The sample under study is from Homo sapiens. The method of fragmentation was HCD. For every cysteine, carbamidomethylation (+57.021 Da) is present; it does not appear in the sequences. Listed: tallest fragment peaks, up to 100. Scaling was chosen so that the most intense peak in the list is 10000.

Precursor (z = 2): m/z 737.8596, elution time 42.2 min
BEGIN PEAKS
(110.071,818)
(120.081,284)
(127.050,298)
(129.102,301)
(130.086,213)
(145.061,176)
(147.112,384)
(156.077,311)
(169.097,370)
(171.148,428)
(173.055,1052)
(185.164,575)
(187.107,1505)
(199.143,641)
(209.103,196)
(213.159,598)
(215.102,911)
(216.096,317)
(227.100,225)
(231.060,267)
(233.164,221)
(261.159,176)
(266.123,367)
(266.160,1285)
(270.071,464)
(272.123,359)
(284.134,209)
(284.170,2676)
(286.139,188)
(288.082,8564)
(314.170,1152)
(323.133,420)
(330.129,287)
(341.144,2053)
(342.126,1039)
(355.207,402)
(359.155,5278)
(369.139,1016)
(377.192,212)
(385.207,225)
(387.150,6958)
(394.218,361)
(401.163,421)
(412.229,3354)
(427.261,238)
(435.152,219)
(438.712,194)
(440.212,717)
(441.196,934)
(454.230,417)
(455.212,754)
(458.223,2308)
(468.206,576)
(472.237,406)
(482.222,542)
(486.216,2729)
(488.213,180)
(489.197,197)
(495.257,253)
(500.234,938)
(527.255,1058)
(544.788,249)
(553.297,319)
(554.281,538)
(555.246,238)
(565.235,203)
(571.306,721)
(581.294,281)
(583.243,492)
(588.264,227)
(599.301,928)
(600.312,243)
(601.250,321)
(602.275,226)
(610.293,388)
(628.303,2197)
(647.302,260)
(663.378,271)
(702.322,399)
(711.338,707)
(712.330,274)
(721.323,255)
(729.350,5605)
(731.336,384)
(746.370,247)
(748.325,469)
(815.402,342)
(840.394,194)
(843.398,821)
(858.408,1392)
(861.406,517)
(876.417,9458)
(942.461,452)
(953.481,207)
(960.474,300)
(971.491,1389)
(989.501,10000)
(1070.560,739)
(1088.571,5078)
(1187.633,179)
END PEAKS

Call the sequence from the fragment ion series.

With m/z 737.8596 and charge 2+, the precursor has a neutral mass of 1473.705 Da.

The y ladder begins at 19.018 (water plus a proton) and is read from the C-terminus:
y1 147.112: +128.094 = K
y2 284.170: +137.058 = H
y3 355.207: +71.037 = A
y4 412.229: +57.022 = G
y5 527.255: +115.026 = D
y6 628.303: +101.048 = T
y7 729.350: +101.047 = T
y8 876.417: +147.067 = F
y9 989.501: +113.084 = L/I
y10 1088.571: +99.070 = V
y11 1187.633: +99.062 = V
Spacing between the final y ion and MH+: 287.08 = a gap of unknown composition

Reading the b ions from the N-terminus, with a proton (1.007) as the start:
b2 173.055: +172.048 = a gap consistent with D + G
b3 288.082: +115.027 = D
b4 387.150: +99.068 = V
b5 486.216: +99.066 = V
b6 599.301: +113.085 = L/I
b7 746.370: +147.069 = F

Putting the steps together: {172.048}DVVLFTTDGAHK. This is not a full sequence. L stands for leucine or isoleucine, which have the same mass.

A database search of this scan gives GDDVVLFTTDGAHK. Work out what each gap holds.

The gap of 172.048 is GD, calculated 172.048.
Peptide mass: 1473.710 Da (calculated).

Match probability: 99%
Fragment matches:
* 147.112 = y1+
* 284.170 = y2+
* 355.207 = y3+
* 412.229 = y4+
* 527.255 = y5+
* 628.303 = y6+
* 729.350 = y7+
* 876.417 = y8+
* 438.712 = y8++
* 989.501 = y9+
* 495.257 = y9++
* 1088.571 = y10+
* 544.788 = y10++
* 1187.633 = y11+
* 173.055 = b2+
* 288.082 = b3+
* 387.150 = b4+
* 486.216 = b5+
* 599.301 = b6+
* 746.370 = b7+
* 129.102 = y1-H2O+
* 130.086 = y1-NH3+
* 266.160 = y2-H2O+
* 394.218 = y4-H2O+
* 610.293 = y6-H2O+
* 711.338 = y7-H2O+
* 712.330 = y7-NH3+
* 858.408 = y8-H2O+
* 971.491 = y9-H2O+
* 1070.560 = y10-H2O+
* 270.071 = b3-H2O+
* 369.139 = b4-H2O+
* 468.206 = b5-H2O+
* 581.294 = b6-H2O+
* 145.061 = a2+
* 359.155 = a4+
* 458.223 = a5+
* 571.306 = a6+
* 171.148 = internal VV-CO
* 185.164 = internal VL-CO
* 187.107 = internal DV-CO
* 199.143 = internal VV
* 209.103 = internal AH
* 213.159 = internal VL
* 215.102 = internal DV
* 231.060 = internal DD
* 233.164 = internal LF-CO
* 261.159 = internal LF
* 266.123 = internal GAH
* 314.170 = internal DVV
* 330.129 = internal DDV
* 110.071 = imm H
* 120.081 = imm F